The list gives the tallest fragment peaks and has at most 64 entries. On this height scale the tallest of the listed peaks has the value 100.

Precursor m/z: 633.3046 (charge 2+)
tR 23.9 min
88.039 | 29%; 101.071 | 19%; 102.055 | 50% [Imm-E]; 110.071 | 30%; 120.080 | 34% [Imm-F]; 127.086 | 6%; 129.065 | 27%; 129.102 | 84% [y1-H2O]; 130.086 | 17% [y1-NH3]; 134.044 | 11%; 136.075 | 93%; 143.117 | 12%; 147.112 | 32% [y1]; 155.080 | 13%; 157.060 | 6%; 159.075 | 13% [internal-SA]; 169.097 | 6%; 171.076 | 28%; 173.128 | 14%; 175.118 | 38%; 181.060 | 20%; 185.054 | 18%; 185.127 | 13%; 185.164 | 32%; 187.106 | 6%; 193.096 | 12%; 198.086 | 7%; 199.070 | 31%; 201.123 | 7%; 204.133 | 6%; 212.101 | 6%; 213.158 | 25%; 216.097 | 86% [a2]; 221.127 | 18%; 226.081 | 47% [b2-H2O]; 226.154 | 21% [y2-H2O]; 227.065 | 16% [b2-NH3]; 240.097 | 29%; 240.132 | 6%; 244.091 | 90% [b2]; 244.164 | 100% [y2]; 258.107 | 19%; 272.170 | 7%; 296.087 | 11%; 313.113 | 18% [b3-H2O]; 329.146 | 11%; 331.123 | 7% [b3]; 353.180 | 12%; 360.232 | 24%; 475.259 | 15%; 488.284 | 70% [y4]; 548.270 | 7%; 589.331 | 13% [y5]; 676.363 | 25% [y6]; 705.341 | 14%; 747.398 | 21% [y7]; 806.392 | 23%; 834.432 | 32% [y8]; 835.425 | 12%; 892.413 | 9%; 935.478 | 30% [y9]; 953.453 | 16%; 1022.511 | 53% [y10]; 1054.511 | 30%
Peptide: NESTSASTPFPK [almost certain]
Modified residues: none; Elemental formula: C54H84N14O21; Cleavages seen: 9 of 11; Precursor neutral mass: 1264.595 Da; Residues the ladder does not order: N1-E2, P9-F10

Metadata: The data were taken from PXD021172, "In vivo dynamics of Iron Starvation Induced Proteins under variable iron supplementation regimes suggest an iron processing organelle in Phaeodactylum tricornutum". Organism of origin: Phaeodactylum tricornutum. The sample: material: cells. Digestion: trypsin. The data come from Q Exactive Plus.